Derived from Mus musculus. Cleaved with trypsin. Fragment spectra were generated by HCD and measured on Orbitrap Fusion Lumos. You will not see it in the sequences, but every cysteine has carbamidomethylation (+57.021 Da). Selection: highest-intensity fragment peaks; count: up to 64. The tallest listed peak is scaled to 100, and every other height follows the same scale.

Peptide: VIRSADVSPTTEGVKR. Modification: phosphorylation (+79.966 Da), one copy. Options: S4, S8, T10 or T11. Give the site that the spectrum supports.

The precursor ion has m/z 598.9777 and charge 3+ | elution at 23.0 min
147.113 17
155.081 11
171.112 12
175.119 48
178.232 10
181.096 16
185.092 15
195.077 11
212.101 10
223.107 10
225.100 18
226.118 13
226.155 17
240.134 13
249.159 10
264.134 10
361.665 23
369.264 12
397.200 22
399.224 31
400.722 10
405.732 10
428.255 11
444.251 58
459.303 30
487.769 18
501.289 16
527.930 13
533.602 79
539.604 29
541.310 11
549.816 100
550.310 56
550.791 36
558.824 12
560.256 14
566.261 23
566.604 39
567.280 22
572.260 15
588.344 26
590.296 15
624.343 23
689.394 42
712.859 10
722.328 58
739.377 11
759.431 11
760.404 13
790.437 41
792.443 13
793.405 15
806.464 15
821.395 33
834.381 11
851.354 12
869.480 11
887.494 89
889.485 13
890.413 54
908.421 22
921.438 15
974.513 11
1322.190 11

The site of modification is S4; the peptide is VIRS(ph)ADVSPTTEGVKR. There is a fit between b6^2+ at 361.665, b6 at 722.328 and b7 at 821.395 and S4, and none between b6^2+ at 361.665, b6 at 722.328 and b7 at 821.395 and S8. Compatible with y8^2+ at 444.251, b6 at 722.328 and y8 at 887.494: S4. Not compatible: T10. Agreement with y8^2+ at 444.251, b6 at 722.328 and y8 at 887.494 is found for S4 but not for T11.

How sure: secure
Peak labels: {"175.119": "y1", "185.092": "internal SP", "361.665": "b6^2+", "369.264": "b3", "405.732": "b8-H3PO4^2+", "444.251": "y8^2+", "459.303": "y4", "487.769": "y9^2+", "588.344": "y5", "624.343": "b6-H3PO4", "689.394": "y6", "722.328": "b6", "790.437": "y7", "821.395": "b7", "869.480": "y8-H2O", "887.494": "y8", "890.413": "b8-H2O", "908.421": "b8", "974.513": "y9"}